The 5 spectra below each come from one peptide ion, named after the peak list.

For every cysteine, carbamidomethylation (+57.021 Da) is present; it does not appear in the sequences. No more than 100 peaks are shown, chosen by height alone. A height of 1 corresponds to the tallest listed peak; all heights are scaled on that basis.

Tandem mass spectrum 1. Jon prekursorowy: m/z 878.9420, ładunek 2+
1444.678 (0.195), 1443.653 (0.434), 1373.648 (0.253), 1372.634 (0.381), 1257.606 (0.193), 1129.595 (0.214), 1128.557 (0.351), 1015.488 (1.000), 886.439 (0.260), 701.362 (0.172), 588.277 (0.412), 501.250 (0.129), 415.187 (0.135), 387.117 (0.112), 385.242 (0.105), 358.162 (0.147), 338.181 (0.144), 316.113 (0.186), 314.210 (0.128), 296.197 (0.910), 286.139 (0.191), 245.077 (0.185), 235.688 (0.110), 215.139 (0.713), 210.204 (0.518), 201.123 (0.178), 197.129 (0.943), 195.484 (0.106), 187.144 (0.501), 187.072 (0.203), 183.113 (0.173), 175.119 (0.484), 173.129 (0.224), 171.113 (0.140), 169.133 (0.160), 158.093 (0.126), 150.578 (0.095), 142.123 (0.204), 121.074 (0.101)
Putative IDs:
1. LTVADEIENALSYYR (99%)
Modified residues: none; Intensity explained: 83%; Neutral mass: 1755.869 Da
Fragment ions: 158.093 -> y1-NH3 | 171.113 -> VA internal | 173.129 -> TV-CO internal | 175.119 -> y1 | 183.113 -> TV-H2O internal | 187.072 -> AD internal | 187.144 -> a2 | 197.129 -> b2-H2O | 201.123 -> TV internal | 215.139 -> b2 | 245.077 -> DE internal | 286.139 -> VAD internal | 296.197 -> b3-H2O | 314.210 -> b3 | 316.113 -> ADE internal | 338.181 -> y2 | 358.162 -> DEI internal | 385.242 -> b4 | 501.250 -> y3 | 588.277 -> y4 | 701.362 -> y5 | 886.439 -> y7 | 1015.488 -> y8 | 1128.557 -> y9 | 1257.606 -> y10 | 1372.634 -> y11 | 1373.648 -> y11 iso1 | 1443.653 -> y12

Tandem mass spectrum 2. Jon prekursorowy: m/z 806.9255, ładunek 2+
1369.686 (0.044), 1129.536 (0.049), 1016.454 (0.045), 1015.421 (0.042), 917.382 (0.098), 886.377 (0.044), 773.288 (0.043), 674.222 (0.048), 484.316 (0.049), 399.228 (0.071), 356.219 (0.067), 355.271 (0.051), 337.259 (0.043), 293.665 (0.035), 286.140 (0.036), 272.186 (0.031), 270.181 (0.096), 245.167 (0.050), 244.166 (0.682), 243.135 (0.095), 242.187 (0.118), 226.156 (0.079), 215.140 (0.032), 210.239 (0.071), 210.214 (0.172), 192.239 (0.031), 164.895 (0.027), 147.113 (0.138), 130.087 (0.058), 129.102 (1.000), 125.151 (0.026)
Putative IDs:
1. IKLELVGEDDAADPK (99%)
Modified residues: none; Intensity explained: 82%; Neutral mass: 1611.836 Da
Fragment ions: 129.102 -> y1-H2O | 130.087 -> y1-NH3 | 147.113 -> y1 | 215.140 -> LE-CO internal | 226.156 -> y2-H2O | 242.187 -> b2 | 243.135 -> LE internal | 244.166 -> y2 | 245.167 -> y2 iso1 | 270.181 -> LVG internal | 286.140 -> VGE internal | 337.259 -> b3-H2O | 355.271 -> b3 | 356.219 -> LEL internal | 484.316 -> b4 | 917.382 -> y9 | 1016.454 -> y10 | 1129.536 -> y11 | 1369.686 -> b13

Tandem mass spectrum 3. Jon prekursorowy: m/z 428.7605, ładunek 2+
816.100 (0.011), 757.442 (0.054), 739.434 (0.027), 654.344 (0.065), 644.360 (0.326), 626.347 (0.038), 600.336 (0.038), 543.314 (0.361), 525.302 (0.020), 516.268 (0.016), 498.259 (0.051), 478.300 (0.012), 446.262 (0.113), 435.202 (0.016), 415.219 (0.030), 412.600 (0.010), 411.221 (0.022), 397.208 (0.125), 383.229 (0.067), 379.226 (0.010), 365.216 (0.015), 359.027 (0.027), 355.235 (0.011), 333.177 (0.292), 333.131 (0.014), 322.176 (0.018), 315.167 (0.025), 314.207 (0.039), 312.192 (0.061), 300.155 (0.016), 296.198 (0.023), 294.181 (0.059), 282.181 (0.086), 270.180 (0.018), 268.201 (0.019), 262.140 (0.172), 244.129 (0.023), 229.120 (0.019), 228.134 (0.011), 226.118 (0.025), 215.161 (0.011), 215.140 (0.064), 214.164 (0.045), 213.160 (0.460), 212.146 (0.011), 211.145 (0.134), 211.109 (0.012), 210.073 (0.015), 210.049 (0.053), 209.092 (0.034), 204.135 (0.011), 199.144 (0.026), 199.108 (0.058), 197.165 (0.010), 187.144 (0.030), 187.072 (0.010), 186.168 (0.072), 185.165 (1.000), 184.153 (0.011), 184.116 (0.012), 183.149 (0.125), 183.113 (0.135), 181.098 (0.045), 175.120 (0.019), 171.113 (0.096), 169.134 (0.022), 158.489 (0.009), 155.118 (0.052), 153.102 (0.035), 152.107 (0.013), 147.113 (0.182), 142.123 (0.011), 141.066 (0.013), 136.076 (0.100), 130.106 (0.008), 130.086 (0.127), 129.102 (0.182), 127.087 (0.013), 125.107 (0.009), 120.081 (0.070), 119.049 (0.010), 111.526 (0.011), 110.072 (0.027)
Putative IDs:
1. VLTPLADK (99%)
Modified residues: none; Intensity explained: 80%; Neutral mass: 855.506 Da
Fragment ions: 129.102 -> y1-H2O | 130.086 -> y1-NH3 | 130.106 -> y1-H2O iso1 | 147.113 -> y1 | 171.113 -> TP-CO internal | 181.098 -> TP-H2O internal | 183.149 -> PL-CO internal | 184.153 -> PL-CO internal iso1 | 185.165 -> a2 | 186.168 -> a2 iso1 | 187.072 -> AD internal | 187.144 -> LT-CO internal | 199.108 -> TP internal | 211.145 -> PL internal | 212.146 -> PL internal iso1 | 213.160 -> b2 | 214.164 -> b2 iso1 | 215.140 -> LT internal | 244.129 -> y2-H2O | 262.140 -> y2 | 282.181 -> PLA internal | 294.181 -> LTP-H2O internal | 296.198 -> b3-H2O | 300.155 -> LAD internal | 312.192 -> LTP internal | 314.207 -> b3 | 315.167 -> y3-H2O | 333.177 -> y3 | 379.226 -> y7++ | 383.229 -> TPLA internal | 397.208 -> PLAD internal | 446.262 -> y4 | 525.302 -> y5-H2O | 543.314 -> y5 | 626.347 -> y6-H2O | 644.360 -> y6 | 739.434 -> y7-H2O | 757.442 -> y7

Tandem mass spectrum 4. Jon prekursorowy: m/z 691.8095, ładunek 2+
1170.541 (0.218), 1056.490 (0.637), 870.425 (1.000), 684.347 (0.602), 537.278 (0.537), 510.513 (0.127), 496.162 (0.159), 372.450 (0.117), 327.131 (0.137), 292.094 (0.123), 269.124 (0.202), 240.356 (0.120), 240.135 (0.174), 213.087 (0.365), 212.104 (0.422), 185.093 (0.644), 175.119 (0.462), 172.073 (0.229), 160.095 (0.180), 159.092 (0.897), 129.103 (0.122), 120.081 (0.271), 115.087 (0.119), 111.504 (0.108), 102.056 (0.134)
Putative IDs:
1. DPNGEWFGFSAR (99%)
Modified residues: none; Intensity explained: 86%; Neutral mass: 1381.604 Da
Fragment ions: 102.056 -> Imm-E | 120.081 -> Imm-F | 159.092 -> Imm-W | 160.095 -> Imm-W iso1 | 172.073 -> NG internal | 175.119 -> y1 | 185.093 -> a2 | 212.104 -> PN internal | 213.087 -> b2 | 269.124 -> PNG internal | 327.131 -> b3 | 537.278 -> y5 | 684.347 -> y6 | 870.425 -> y7 | 1056.490 -> y9 | 1170.541 -> y10

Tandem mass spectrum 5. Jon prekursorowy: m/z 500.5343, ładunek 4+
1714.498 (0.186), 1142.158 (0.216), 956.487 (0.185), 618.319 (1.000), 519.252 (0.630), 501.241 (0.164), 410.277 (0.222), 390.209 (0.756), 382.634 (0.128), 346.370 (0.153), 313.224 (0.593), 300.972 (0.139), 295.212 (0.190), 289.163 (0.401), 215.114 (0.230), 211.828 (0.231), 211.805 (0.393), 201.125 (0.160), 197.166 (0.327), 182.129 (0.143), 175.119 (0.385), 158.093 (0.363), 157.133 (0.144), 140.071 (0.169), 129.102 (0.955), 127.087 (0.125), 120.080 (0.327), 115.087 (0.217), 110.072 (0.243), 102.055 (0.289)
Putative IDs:
1. KALPPLPHGPM[+15.9949]ILVETGGR (90%)
Modified residues: oxidation on M11; Intensity explained: 56%; Neutral mass: 1998.108 Da
Fragment ions: 102.055 -> Imm-E | 110.072 -> Imm-H | 158.093 -> y1-NH3 | 175.119 -> y1 | 182.129 -> b2-H2O | 215.114 -> y2-NH3 | 289.163 -> y3 | 295.212 -> b3-H2O | 313.224 -> b3 | 390.209 -> y4 | 410.277 -> b4 | 519.252 -> y5 | 618.319 -> y6

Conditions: Derived from Cupriavidus necator H16. The sample was digested using trypsin. Tandem mass spectra were obtained on Q Exactive HF. Multiply charged fragments may be listed at their singly charged m/z, since the data were charge-deconvoluted.